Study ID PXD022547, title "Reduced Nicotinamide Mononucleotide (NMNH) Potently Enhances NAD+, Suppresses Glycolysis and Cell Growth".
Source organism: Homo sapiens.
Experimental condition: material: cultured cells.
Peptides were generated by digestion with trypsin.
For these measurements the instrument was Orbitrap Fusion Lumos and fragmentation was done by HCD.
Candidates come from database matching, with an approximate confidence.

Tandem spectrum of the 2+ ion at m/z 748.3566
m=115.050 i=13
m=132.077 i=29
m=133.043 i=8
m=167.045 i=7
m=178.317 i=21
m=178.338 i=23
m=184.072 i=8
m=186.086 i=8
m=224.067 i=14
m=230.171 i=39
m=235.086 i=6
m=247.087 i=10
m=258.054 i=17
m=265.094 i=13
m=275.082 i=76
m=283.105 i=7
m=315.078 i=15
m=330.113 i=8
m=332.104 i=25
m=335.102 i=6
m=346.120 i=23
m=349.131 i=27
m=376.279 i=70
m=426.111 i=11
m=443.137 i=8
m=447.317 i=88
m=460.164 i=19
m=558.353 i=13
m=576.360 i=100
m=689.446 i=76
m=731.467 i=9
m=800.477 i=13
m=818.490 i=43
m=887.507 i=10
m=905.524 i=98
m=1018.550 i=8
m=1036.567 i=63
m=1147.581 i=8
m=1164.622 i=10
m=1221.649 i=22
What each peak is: 376.279 = y1 +K(tmt), 447.317 = y2 +A, 576.360 = y3 +E, 689.446 = y4 +I, 818.490 = y5 +E, 905.524 = y6 +S, 1036.567 = y7 +M, 1164.622 = y8 +Q, 1221.649 = y9 +G, 275.082 = b2 +NC(cam), 332.104 = b3 +G, 460.164 = b4 +Q, 558.353 = y3-H2O, 800.477 = y5-H2O, 887.507 = y6-H2O, 1018.550 = y7-H2O, 258.054 = b2-NH3, 315.078 = b3-NH3, 443.137 = b4-NH3, 247.087 = a2, 346.120 = int C(cam)GQ, 133.043 = Imm-C(cam), 230.171 = tag ion
Proposed sequence: NC(cam)GQMSEIEAK(tmt), 99%
Modifications: carbamidomethylation on C2 and a TMT 6/10/11-plex tag on K11
Molecular formula: C57[13C]4H103N16[15N]O22S2
Monoisotopic mass: 1494.7010 Da
Cleavages seen: 9 of 10
From protein: Talin-1 (TLN1, Q9Y490)
Organism: Homo sapiens